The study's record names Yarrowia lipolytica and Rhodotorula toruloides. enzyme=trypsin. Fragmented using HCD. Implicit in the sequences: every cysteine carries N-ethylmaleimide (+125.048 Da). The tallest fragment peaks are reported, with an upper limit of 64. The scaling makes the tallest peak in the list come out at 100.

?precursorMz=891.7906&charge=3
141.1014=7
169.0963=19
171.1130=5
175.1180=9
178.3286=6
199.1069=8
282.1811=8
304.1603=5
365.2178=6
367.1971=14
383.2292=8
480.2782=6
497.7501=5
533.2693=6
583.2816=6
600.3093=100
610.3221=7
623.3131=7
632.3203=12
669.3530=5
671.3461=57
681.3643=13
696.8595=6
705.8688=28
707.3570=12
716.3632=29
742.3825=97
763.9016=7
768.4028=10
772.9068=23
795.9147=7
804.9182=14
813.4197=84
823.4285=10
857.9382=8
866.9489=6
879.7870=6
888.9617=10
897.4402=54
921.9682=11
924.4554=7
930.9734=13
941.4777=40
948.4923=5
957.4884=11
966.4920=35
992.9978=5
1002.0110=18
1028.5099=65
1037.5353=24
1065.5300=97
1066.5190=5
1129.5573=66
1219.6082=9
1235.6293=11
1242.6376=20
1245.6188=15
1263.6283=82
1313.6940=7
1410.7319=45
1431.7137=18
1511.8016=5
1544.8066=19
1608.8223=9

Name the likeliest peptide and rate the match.
LRDGPAASEPAPTPALTSQAAAPQAER (prob. 99%)

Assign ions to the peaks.
175.1180 y1 | 304.1603 y2 | 600.3093 y5 | 671.3461 y6 | 742.3825 y7 | 813.4197 y8 | 941.4777 y9 | 1028.5099 y10 | 1129.5573 y11 | 1242.6376 y12 | 1410.7319 y14 | 705.8688 y14 2+ | 1608.8223 y16 | 804.9182 y16 2+ | 888.9617 y18 2+ | 681.3643 b7 | 768.4028 b8 | 897.4402 b9 | 497.7501 b10 2+ | 1065.5300 b11 | 533.2693 b11 2+ | 1263.6283 b13 | 632.3203 b13 2+ | 1431.7137 b15 | 716.3632 b15 2+ | 1544.8066 b16 | 772.9068 b16 2+ | 823.4285 b17 2+ | 866.9489 b18 2+ | 930.9734 b19 2+ | 966.4920 b20 2+ | 1002.0110 b21 2+ | 1037.5353 b22 2+ | 583.2816 y5-NH3 | 924.4554 y9-NH3 | 696.8595 y14-H2O 2+ | 795.9147 y16-H2O 2+ | 1245.6188 b13-H2O | 623.3131 b13-H2O 2+ | 707.3570 b15-H2O 2+ | 763.9016 b16-H2O 2+ | 857.9382 b18-H2O 2+ | 921.9682 b19-H2O 2+ | 957.4884 b20-H2O 2+ | 992.9978 b21-H2O 2+ | 1235.6293 a13 | 141.1014 internal-PA-CO | 169.0963 internal-PA | 171.1130 internal-PT-CO | 199.1069 internal-PT | 282.1811 internal-PAL | 367.1971 internal-PAPT | 383.2292 internal-TPAL | 480.2782 internal-PTPAL

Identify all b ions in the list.
b7, b8, b9, b10, b11, b13, b15, b16, b17, b18, b19, b20, b21 and b22.